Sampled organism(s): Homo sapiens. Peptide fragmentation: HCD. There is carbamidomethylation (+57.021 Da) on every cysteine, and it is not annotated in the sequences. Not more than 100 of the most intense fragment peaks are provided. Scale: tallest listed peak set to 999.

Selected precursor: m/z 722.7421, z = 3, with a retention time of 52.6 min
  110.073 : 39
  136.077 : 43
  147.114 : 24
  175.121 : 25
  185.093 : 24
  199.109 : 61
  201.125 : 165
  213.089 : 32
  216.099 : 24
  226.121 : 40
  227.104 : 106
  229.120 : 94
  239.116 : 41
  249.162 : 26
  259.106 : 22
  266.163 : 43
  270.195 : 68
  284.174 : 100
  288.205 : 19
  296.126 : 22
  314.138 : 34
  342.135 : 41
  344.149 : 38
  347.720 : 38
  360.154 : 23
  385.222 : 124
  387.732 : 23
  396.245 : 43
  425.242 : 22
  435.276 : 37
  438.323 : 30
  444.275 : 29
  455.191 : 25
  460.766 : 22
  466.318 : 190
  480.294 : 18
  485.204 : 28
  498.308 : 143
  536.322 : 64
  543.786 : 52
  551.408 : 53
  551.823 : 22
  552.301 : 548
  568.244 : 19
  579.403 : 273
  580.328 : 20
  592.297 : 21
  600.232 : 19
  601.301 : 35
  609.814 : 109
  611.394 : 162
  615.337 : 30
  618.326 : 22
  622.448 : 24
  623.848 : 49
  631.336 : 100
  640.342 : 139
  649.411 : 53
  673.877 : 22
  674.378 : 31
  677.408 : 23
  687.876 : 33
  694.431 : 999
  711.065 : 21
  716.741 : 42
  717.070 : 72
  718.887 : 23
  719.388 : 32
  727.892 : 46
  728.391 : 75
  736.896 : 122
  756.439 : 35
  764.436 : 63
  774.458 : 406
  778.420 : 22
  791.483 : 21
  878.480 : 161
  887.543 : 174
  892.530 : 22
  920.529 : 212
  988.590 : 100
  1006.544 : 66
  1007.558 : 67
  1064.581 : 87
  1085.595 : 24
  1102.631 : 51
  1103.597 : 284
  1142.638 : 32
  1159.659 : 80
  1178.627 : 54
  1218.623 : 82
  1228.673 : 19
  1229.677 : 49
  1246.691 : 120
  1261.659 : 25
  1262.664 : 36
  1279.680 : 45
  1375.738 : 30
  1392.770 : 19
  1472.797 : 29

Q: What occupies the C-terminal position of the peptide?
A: Residue: lysine (K).

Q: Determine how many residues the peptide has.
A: It contains 19 residues.

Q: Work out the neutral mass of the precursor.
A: The value is 2165.204 Da, the product of (m/z − 1.00728) and 3.

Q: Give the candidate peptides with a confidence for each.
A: RLPVIDPESGNTLYILTHK
Conf.: 99%
Lower-ranked matches: nothing close

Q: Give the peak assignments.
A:
m/z 147.114: y1 +K
m/z 284.174: y2 +H
m/z 385.222: y3 +T
m/z 498.308: y4 +L
m/z 611.394: y5 +I
m/z 774.458: y6 +Y
m/z 387.732: y6++
m/z 887.543: y7 +L
m/z 444.275: y7++
m/z 988.590: y8 +T
m/z 1102.631: y9 +N
m/z 551.823: y9++
m/z 1159.659: y10 +G
m/z 580.328: y10++
m/z 1246.691: y11 +S
m/z 623.848: y11++
m/z 1375.738: y12 +E
m/z 1472.797: y13 +P
m/z 736.896: y13++
m/z 270.195: b2 +RL
m/z 466.318: b4 +PV
m/z 579.403: b5 +I
m/z 694.431: b6 +D
m/z 347.720: b6++
m/z 791.483: b7 +P
m/z 396.245: b7++
m/z 920.529: b8 +E
m/z 460.766: b8++
m/z 1007.558: b9 +S
m/z 1064.581: b10 +G
m/z 1178.627: b11 +N
m/z 1279.680: b12 +T
m/z 640.342: b12++
m/z 1392.770: b13 +L
m/z 778.420: b14++ +Y
m/z 266.163: y2-H2O
m/z 480.294: y4-H2O
m/z 756.439: y6-H2O
m/z 1142.638: y10-NH3
m/z 1228.673: y11-H2O
m/z 615.337: y11-NH3++
m/z 727.892: y13-H2O++
m/z 728.391: y13-NH3++
m/z 175.121: b3-H2O++
m/z 677.408: b6-NH3
m/z 1261.659: b12-H2O
m/z 631.336: b12-H2O++
m/z 687.876: b13-H2O++
m/z 438.323: a4
m/z 551.408: a5
m/z 892.530: a8
m/z 716.741: precursor-H2O+++
m/z 717.070: precursor-NH3+++
m/z 185.093: int. DP-CO
m/z 199.109: int. PE-CO
m/z 201.125: int. ID-CO
m/z 213.089: int. DP
m/z 216.099: int. NT
m/z 227.104: int. PE
m/z 229.120: int. ID
m/z 239.116: int. TH
m/z 259.106: int. SGN
m/z 296.126: int. PES-H2O
m/z 314.138: int. PES
m/z 342.135: int. DPE
m/z 360.154: int. SGNT
m/z 425.242: int. PVID
m/z 485.204: int. PESGN
m/z 110.073: immonium H
m/z 136.077: immonium Y
m/z 1262.664: b12-H2O iso1

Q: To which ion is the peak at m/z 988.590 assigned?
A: The annotation at m/z 988.590 is y8, which stands for the last 8 residues (TLYILTHK), charge 1+.